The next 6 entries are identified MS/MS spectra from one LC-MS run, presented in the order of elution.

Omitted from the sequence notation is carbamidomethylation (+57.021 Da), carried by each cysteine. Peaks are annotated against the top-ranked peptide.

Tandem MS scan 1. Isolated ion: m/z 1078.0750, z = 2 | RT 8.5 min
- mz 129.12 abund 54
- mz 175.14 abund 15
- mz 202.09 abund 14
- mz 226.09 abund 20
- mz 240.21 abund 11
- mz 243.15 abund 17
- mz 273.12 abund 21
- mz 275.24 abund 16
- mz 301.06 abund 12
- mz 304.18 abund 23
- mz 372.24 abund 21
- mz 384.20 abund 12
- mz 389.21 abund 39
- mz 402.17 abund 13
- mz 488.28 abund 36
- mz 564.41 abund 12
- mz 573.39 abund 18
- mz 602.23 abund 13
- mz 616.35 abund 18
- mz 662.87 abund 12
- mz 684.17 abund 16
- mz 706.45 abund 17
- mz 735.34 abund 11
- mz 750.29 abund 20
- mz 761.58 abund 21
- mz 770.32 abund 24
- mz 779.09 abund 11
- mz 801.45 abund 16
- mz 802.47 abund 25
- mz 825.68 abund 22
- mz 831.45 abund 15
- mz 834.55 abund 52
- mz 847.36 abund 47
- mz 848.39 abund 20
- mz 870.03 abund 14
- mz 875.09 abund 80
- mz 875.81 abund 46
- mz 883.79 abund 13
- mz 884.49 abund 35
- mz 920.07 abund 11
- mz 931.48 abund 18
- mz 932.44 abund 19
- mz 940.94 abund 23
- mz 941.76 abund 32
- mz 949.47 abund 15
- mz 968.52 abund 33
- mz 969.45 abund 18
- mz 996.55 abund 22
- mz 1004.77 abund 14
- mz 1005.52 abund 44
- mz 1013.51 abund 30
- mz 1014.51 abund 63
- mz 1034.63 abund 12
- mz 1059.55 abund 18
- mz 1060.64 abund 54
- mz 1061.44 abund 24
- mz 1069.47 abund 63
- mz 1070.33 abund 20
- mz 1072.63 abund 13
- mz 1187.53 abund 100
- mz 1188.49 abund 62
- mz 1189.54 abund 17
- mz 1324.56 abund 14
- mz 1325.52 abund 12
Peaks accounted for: 275.24 [y_2+ +KK]; 389.21 [y_3+ +N]; 488.28 [y_4+ +V]; 616.35 [y_5+ +K]; 831.45 [y_7+ +SQ]; 968.52 [y_8+ +H]; 1034.63 [y_19++]; 202.09 [b_3+ +SGG]; 301.06 [b_4+ +V]; 402.17 [b_5+ +T]; 847.36 [b_9+]; 1072.63 [b_11+ +PQ]; 1187.53 [b_12+ +D]; 1324.56 [b_13+ +H]; 662.87 [b_13++]; 706.45 [b_14++ +S]; 770.32 [b_15++ +Q]; 834.55 [b_16++ +K]; 940.94 [b_18++ +VN]; 129.12 [y_1-H2O+]; 372.24 [y_3-NH3+]; 384.20 [b_5-H2O+]; 602.23 [b_7-H2O+]; 273.12 [a_4+]; 1069.47 [precursor-H2O++]; 848.39 [b_9+ M+1]; 969.45 [y_8+ M+1]; 1188.49 [b_12+ M+1]; 1325.52 [b_13+ M+1]
Suggested sequence: SGGVTFAARPQDHSQKVNKK, 99%

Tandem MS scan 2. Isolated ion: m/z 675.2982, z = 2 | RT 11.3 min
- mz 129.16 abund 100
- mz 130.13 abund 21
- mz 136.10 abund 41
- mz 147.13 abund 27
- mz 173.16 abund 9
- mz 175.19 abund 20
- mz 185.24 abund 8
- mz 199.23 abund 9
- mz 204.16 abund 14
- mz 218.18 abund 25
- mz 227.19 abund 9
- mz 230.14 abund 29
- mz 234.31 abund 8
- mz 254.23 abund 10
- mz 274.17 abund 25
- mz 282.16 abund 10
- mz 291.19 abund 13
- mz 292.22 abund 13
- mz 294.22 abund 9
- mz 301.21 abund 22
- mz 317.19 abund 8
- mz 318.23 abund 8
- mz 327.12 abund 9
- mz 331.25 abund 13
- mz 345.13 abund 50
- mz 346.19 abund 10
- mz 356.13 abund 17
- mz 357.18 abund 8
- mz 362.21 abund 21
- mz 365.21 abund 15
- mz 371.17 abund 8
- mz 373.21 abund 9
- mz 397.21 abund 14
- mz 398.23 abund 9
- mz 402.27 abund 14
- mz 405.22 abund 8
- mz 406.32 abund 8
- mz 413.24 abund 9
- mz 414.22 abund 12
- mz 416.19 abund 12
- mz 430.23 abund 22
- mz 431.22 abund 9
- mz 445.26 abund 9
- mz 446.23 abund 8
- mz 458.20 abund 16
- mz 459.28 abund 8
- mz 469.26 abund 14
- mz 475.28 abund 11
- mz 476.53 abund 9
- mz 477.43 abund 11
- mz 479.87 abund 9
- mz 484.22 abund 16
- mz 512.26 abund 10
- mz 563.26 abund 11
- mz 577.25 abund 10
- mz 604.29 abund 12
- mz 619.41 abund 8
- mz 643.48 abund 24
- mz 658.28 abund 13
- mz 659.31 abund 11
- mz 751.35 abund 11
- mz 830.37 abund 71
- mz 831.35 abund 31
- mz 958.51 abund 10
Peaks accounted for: 147.13 [y_1+ +K]; 294.22 [y_2+ +M(ox)]; 751.35 [y_6+]; 477.43 [y_8++ +SD]; 282.16 [b_3+ +(pyro)-QGL]; 397.21 [b_4+ +D]; 484.22 [b_5+ +S]; 129.16 [y_1-H2O+]; 405.22 [y_3-H2O+]; 254.23 [a_3+]
Suggested sequence: (pyro)-QGLDSDAEKEM(ox)K, 90%

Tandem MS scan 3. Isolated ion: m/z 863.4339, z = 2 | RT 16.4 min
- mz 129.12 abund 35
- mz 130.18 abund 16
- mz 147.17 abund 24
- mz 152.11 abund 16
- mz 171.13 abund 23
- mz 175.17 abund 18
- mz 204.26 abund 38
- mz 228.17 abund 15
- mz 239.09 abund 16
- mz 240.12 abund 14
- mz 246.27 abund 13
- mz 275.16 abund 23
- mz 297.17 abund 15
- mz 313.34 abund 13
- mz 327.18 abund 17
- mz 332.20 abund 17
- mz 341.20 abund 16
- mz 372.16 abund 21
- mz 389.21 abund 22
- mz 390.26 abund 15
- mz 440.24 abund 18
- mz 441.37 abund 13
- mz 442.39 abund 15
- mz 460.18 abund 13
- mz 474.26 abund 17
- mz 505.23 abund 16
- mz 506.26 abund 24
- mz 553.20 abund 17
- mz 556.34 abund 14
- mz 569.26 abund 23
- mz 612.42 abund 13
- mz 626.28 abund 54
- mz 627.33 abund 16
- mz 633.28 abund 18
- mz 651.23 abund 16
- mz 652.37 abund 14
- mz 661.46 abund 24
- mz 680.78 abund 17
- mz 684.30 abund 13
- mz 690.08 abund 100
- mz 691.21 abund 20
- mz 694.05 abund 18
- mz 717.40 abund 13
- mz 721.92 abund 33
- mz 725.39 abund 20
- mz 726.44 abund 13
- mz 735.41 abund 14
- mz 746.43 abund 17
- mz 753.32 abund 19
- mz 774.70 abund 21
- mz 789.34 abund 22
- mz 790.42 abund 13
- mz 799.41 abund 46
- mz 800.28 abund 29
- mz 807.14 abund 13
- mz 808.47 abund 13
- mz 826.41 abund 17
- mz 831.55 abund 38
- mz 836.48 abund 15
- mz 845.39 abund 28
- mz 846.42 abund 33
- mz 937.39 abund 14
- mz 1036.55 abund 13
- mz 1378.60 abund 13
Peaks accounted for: 147.17 [y_1+ +K]; 204.26 [y_2+ +G]; 275.16 [y_3+ +A]; 389.21 [y_4+ +N]; 633.28 [y_6+ +PM(ox)]; 789.34 [y_8+ +VG]; 721.92 [y_15++]; 807.14 [y_17++ +GI]; 171.13 [b_2+ +IG]; 341.20 [b_4+ +IG]; 612.42 [b_7+ +PSS]; 836.48 [b_9+ +SH]; 937.39 [b_10+ +T]; 1036.55 [b_11+ +V]; 129.12 [y_1-H2O+]; 372.16 [y_4-NH3+]; 808.47 [a_9+]; 790.42 [y_8+ M+1]
Suggested sequence: IGIGPSSSHTVGPM(ox)NAGK, 99%

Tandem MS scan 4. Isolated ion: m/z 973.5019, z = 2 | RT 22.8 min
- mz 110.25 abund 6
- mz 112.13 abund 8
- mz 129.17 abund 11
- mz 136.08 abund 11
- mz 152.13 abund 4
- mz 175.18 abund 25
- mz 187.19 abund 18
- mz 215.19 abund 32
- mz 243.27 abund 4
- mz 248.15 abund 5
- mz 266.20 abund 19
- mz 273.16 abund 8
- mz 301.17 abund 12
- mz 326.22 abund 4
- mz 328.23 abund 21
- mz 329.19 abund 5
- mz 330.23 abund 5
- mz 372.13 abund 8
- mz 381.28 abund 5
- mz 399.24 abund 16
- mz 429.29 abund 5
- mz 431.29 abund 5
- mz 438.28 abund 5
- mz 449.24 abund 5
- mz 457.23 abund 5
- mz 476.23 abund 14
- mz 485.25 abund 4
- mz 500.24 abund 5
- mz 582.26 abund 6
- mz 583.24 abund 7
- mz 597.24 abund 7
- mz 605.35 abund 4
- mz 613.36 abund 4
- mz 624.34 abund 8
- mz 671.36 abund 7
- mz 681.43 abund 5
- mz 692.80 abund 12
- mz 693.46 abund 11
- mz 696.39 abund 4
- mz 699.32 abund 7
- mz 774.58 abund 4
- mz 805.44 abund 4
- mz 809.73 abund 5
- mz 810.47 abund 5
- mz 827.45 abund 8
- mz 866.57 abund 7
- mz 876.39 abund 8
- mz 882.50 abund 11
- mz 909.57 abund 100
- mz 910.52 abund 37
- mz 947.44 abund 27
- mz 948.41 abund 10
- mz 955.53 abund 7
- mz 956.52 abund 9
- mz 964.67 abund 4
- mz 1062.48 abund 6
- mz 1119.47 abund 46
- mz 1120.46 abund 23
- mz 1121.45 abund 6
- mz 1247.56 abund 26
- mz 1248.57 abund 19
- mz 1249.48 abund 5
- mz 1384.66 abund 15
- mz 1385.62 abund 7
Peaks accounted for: 175.18 [y_1+ +R]; 476.23 [y_4+ +SVD]; 605.35 [y_5+ +E]; 805.44 [y_7+ +TV]; 876.39 [y_8+ +A]; 947.44 [y_9+ +A]; 1062.48 [y_10+ +D]; 1119.47 [y_11+ +G]; 1247.56 [y_12+ +K]; 624.34 [y_12++]; 1384.66 [y_13+ +H]; 692.80 [y_13++]; 774.58 [y_14++ +Y]; 215.19 [b_2+ +TL]; 328.23 [b_3+ +I]; 399.24 [b_4+ +A]; 699.32 [b_6+ +YH]; 827.45 [b_7+ +K]; 500.24 [b_9++ +GD]; 273.16 [y_2-NH3+]; 372.13 [y_3-NH3+]; 381.28 [b_4-H2O+]; 681.43 [b_6-H2O+]; 810.47 [b_7-NH3+]; 187.19 [a_2+]; 671.36 [a_6+]; 964.67 [precursor-H2O++]; 136.08 [imm(Y)]; 948.41 [y_9+ M+1]; 1120.46 [y_11+ M+1]; 1248.57 [y_12+ M+1]; 1385.62 [y_13+ M+1]
Suggested sequence: TLIAYHKGDAATVESVDR, 99%

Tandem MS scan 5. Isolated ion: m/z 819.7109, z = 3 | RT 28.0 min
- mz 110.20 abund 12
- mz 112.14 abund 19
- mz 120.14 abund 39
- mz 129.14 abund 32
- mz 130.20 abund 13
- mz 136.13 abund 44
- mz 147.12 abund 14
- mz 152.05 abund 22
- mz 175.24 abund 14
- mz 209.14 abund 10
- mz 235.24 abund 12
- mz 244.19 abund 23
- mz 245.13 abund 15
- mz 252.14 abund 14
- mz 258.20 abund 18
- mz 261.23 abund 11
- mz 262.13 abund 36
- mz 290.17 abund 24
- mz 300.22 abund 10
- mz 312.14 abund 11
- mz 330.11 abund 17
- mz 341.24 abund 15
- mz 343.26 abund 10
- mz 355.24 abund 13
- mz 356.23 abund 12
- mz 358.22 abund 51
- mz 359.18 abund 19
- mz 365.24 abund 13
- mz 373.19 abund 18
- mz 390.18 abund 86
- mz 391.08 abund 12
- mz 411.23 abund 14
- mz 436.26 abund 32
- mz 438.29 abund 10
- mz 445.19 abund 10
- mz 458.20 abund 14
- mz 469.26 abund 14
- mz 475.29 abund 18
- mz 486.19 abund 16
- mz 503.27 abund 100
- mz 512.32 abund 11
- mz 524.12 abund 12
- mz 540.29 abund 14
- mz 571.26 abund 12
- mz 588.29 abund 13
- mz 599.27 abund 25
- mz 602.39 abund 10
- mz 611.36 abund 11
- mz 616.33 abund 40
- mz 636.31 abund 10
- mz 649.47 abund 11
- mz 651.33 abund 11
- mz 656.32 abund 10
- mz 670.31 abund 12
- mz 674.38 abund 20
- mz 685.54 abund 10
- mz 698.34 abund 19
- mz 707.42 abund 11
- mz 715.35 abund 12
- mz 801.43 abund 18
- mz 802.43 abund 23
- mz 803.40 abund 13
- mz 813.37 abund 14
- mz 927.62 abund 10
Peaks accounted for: 147.12 [y_1+ +K]; 616.33 [y_16+++]; 290.17 [b_3+ +AAF]; 540.29 [b_5+ +LH]; 611.36 [b_6+ +A]; 698.34 [b_7+ +S]; 813.37 [b_8+ +D]; 129.14 [y_1-H2O+]; 262.13 [a_3+]; 110.20 [imm(H)]; 120.14 [imm(F)]
Suggested sequence: AAFLHASDIM(ox)PHTECVAGEEQK, 90%

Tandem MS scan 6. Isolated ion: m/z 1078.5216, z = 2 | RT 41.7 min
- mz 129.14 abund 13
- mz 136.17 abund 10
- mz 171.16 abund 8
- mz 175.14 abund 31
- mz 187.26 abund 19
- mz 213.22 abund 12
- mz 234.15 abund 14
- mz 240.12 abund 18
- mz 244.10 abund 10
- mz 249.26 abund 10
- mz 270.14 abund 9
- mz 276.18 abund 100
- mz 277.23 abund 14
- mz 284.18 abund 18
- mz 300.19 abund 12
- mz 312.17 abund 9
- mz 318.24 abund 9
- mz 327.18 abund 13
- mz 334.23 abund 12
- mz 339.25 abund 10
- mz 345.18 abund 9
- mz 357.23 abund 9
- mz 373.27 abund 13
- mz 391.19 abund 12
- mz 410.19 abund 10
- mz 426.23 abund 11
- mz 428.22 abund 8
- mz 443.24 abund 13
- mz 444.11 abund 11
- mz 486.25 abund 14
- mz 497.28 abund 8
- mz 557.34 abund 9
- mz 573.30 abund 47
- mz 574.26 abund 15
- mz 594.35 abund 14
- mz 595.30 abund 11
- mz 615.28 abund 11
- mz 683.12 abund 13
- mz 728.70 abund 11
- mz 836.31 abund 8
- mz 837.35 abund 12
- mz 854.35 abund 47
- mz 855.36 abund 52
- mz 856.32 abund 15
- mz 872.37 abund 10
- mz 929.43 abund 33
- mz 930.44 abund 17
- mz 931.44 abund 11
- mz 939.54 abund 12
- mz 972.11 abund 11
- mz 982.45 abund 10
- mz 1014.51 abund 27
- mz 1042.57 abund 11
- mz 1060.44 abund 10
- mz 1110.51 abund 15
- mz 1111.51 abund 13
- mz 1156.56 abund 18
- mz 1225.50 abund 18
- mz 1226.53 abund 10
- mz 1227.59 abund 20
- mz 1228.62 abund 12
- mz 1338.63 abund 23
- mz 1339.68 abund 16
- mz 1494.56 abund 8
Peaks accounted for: 175.14 [y_1+ +R]; 276.18 [y_2+ +T]; 486.25 [y_4+ +PI]; 573.30 [y_5+ +S]; 872.37 [y_8+ +PSD]; 1042.57 [y_10+ +IG]; 1156.56 [y_11+ +N]; 312.17 [b_3+ +TLP]; 854.35 [y_8-H2O+]; 855.36 [y_8-NH3+]; 982.45 [b_9-H2O+]; 187.26 [a_2+]; 284.18 [a_3+]; 929.43 [y_9+ or b_8+]; 1227.59 [y_12+ or b_11+]; 574.26 [y_5+ M+1]; 856.32 [y_8-NH3+ M+1]
Suggested sequence: TLPDAFM(ox)HANIGPSDSPITR, 99%

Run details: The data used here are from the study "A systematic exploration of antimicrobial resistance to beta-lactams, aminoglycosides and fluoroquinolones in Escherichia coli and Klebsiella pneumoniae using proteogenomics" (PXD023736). The sample was sourced from Escherichia coli. Experimental condition: material: cell pellet; medium: Mueller-Hinton II broth; time: overnight culture. Enzyme: trypsin. Precursors were fragmented using HCD; instrument: Orbitrap Fusion Lumos. Low-resolution MS/MS; allow 0.5 m/z on fragment masses.